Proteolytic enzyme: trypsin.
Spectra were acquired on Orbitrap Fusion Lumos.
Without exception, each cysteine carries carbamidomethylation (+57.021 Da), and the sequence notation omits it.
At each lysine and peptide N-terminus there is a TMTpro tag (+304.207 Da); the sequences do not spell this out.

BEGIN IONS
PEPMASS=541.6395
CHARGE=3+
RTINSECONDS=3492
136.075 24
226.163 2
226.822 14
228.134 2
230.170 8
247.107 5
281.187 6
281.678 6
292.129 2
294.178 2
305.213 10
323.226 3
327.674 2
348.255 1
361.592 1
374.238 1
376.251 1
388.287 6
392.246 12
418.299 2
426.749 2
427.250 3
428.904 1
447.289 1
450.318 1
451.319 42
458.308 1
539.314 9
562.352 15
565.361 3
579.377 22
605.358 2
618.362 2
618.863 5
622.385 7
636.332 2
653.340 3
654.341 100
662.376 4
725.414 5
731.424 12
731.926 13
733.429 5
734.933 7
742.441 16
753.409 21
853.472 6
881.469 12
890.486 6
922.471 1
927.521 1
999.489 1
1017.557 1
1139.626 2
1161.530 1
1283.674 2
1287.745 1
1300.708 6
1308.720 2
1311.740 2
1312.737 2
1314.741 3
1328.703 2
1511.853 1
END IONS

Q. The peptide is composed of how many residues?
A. 8 amino acid residues.

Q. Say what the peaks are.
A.
- 136.075: immonium Y
- 226.163: y1++
- 228.134: internal VQ
- 281.678: y2-NH3++
- 292.129: internal QY
- 305.213: tag ion
- 392.246: b1
- 451.319: y1
- 539.314: b2
- 562.352: y2-NH3
- 579.377: y2
- 636.332: b3-H2O
- 654.341: b3
- 725.414: y3-NH3
- 742.441: y3
- 753.409: b4
- 853.472: y4-NH3
- 881.469: b5

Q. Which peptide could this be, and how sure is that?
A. SFDVQYQK
Conf.: 99%
Next best: none in contention

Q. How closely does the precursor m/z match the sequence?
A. Compared with the calculated m/z (541.6393), the error amounts to +0.3 ppm.

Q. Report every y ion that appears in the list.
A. y1, y2 and y3.